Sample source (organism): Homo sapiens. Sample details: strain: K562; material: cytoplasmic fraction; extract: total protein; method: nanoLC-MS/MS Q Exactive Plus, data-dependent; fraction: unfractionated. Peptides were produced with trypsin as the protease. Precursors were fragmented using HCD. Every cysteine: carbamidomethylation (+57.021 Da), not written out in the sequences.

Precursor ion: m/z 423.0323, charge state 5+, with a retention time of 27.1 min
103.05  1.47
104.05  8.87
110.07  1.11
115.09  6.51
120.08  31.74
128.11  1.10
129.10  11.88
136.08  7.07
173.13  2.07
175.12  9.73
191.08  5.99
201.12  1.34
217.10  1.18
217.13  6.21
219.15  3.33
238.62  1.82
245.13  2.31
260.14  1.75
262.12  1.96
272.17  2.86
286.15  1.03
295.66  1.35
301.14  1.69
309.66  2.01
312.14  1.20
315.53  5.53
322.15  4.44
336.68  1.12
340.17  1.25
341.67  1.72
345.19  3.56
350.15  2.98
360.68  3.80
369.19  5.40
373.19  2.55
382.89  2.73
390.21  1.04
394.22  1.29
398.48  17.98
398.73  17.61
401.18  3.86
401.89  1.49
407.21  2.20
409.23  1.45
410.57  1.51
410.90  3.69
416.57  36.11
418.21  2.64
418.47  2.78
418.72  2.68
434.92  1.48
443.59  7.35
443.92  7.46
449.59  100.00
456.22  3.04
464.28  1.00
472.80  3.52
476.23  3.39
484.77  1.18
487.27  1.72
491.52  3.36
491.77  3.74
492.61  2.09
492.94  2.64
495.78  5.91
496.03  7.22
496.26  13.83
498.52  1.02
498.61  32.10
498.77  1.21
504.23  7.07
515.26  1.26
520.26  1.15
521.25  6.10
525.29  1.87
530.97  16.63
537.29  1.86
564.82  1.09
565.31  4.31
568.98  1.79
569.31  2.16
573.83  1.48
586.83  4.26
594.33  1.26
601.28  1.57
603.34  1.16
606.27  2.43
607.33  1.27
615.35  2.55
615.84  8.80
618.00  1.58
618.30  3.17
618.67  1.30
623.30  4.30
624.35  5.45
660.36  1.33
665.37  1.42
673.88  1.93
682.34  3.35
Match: MKFNPFVTSDRSKNRKR - 99%
Modified residues: none | Chemical formula: C91H151N31O25S | Calculated mass: 2110.1218 Da | Mass error: +1.6 ppm | Cleavages seen: 9 of 16 | Measured neutral mass: 2110.125 Da | Residues the ladder does not order: M1-K2, S9-D10, R11-K16
Annotated peaks: imm(M) = 104.05, imm(F) = 120.08, int. VT-CO = 173.13, y1 = 175.12, int. VT = 201.12, int. PF-CO = 217.13, int. PF = 245.13, b2 = 260.14, int. FN = 262.12, b5-NH3++ = 301.14, b5++ = 309.66, y7+++ = 315.53, y9+++ = 382.89, int. KFN = 390.21, b3 = 407.21, y10+++ = 416.57, y11+++ = 449.59, y7-NH3++ = 464.28, y7++ = 472.80, int. KFNP = 487.27, y12+++ = 498.61, b4-NH3 = 504.23, b4 = 521.25, y13+++ = 530.97, y9-H2O++ = 564.82, y9-NH3++ = 565.31, y14+++ = 568.98, y14+++ 13C = 569.31, y9++ = 573.83, b5-NH3 = 601.28, y10-H2O++ = 615.35, y10-NH3++ = 615.84, y15+++ = 618.00, y10++ = 624.35, y11-NH3++ = 665.37, y11++ = 673.88